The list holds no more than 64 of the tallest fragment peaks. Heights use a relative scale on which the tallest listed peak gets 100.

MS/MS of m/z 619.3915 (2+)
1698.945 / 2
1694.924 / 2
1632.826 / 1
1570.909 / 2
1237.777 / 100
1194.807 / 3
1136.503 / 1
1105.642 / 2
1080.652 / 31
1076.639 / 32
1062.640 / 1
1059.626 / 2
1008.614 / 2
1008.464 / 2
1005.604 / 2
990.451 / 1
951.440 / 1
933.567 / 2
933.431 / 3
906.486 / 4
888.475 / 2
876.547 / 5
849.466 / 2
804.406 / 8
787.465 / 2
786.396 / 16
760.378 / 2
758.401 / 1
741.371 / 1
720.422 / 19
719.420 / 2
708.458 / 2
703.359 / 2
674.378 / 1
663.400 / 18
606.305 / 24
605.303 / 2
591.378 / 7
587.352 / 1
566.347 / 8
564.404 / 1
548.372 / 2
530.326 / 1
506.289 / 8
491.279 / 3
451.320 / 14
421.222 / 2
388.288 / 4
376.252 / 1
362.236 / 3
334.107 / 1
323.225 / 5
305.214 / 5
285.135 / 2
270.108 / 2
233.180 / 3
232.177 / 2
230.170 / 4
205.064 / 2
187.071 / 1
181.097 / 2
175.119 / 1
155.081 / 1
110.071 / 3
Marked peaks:
305.214  whole tag
362.236  b1
451.320  y1
530.326  b3
564.404  y2
587.352  b4
674.378  b5
708.458  y4
787.465  b6
876.547  y6
1237.777  precursor
Shortlist:
  [+304.2071]-GPAGSLK[+304.2071]	fairly high, 90%
Elemental formula: C43[13C]14H98N10[15N]4O15 | Matched intensity: 34% | Bonds covered: 5 of 6 | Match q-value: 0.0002 | Protein: Ubiquitin carboxyl-terminal hydrolase 47 (Usp47, A0A8I6A571) | Protein's organism: Rattus norvegicus | Residues the ladder does not order: P2-A3

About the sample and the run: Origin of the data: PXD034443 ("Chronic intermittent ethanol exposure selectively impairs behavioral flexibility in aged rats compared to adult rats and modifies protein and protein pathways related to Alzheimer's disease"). Sample: Rattus norvegicus. Recorded for this sample: material: hippocampus; time: aged (70 weeks old at start); tmt mix: ethanol gavage and water gavage rats; fraction: 10. The peptides come from proteins digested with trypsin. The mass spectrometer was Q Exactive HF.